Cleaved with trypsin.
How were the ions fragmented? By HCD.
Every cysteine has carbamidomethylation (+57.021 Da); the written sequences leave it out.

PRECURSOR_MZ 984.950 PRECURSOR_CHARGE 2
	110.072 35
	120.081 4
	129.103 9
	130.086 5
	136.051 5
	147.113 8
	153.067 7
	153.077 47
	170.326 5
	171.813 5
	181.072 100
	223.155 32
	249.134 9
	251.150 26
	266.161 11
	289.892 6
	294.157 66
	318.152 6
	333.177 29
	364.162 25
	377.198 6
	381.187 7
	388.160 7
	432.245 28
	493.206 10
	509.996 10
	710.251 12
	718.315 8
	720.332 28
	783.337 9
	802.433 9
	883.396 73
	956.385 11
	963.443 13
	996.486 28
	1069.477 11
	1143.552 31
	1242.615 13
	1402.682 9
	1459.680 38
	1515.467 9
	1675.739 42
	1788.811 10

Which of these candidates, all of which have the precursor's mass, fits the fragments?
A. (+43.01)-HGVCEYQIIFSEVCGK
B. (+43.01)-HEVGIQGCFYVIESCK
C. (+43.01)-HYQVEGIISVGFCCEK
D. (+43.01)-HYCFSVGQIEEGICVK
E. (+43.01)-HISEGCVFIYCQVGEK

It is E, (+43.01)-HISEGCVFIYCQVGEK. Matched b and y ions stand at 5 for A, 3 for B, 3 for C, 3 for D and 14 for E.

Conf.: 99%
Fragment annotation: {"imm(H)": 110.072, "imm(F)": 120.081, "y1-H2O+": 129.103, "y1-NH3+": 130.086, "y1+": 147.113, "a1+": 153.077, "b1+": 181.072, "a2+": 266.161, "b2+": 294.157, "y3+": 333.177, "b3+": 381.187, "y4+": 432.245, "y6+": 720.332, "y7+": 883.396, "y8+": 996.486, "y9+": 1143.552, "y10+": 1242.615, "y12+": 1459.680, "y14+": 1675.739, "y15+": 1788.811}